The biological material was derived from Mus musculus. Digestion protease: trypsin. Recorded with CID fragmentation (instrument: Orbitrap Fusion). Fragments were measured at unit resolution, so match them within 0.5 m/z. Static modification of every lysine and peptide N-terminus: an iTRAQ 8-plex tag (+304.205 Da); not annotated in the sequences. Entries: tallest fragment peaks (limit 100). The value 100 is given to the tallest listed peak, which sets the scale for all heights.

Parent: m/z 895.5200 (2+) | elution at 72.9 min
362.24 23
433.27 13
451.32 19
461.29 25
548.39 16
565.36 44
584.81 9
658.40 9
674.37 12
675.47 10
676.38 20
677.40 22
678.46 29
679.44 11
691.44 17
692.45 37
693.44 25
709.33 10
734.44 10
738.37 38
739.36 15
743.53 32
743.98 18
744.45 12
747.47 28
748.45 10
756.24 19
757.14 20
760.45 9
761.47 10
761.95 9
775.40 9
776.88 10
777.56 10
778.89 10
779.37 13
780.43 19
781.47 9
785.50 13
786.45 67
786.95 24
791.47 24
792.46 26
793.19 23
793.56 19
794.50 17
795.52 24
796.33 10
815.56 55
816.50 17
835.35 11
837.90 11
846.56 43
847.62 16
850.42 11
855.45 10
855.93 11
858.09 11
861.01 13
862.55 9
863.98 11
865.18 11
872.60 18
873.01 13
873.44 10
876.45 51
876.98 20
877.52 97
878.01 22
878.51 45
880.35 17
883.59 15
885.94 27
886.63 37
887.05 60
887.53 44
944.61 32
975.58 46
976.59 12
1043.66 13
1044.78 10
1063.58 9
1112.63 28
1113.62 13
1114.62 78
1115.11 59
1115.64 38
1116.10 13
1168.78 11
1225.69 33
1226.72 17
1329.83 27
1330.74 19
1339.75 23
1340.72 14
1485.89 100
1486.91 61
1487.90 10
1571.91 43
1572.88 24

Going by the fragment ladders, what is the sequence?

With a charge of 2+, the precursor at m/z 895.5200 amounts to 1789.025 Da as a neutral molecule.

y series, reading in from the C-terminus, initial value water plus a proton (19.018):
y1 451.32: +432.30 = K(+304.21)
y2 565.36: +114.04 = N
y3 678.46: +113.10 = L/I
y4 815.56: +137.10 = H
y5 944.61: +129.05 = E
y6 1043.66: +99.05 = V
y7 1114.62: +70.96 = A
y9 1329.83: +215.21 = a gap, perhaps N + T, or Q + S
Remainder from the last y ion to MH+: 460.20 = a gap, perhaps R, or G + V, after taking off the terminal +304.21

b series, read from the N-terminus, starting from a proton (1.007):
b1 362.24: +361.23 = G with the terminal +304.21
b2 461.29: +99.05 = V
b3 548.39: +87.10 = S
b4 676.38: +127.99 = Q
b5 747.47: +71.09 = A
b6 846.56: +99.09 = V
b7 975.58: +129.02 = E
b8 1112.63: +137.05 = H
b9 1225.69: +113.06 = L/I
b10 1339.75: +114.06 = N
From the end of the b ladder to the whole peptide (MH+, less water): 432.27 = K(+304.21)

With a calculated mass of 1789.031 Da, GVSQAVEHINK is the matched peptide. The mass differences alone cannot distinguish L from I.

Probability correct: 0.99
Fragment annotation: 1114.62 (y7+), 815.56 (y4+), 975.58 (b7+), 565.36 (y2+), 846.56 (b6+), 886.63 (prec-H2O++), 1225.69 (b9+), 944.61 (y5+), 678.46 (y3+), 747.47 (b5+), 1112.63 (b8+), 1329.83 (y9+), 461.29 (b2+), 1339.75 (b10+), 362.24 (b1+), 676.38 (b4+), 451.32 (y1+), 1330.74 (y9+ iso1), 816.50 (y4+ iso1), 1226.72 (b9+ iso1), 548.39 (b3+), 847.62 (b6+ iso1), 1340.72 (b10+ iso1), 1043.66 (y6+), 1113.62 (b8+ iso1), 433.27 (a2+ or y1-H2O+), 976.59 (b7+ iso1), 679.44 (y3+ iso1), 748.45 (b5+ iso1), 1044.78 (y6+ iso1), 658.40 (b4-H2O+)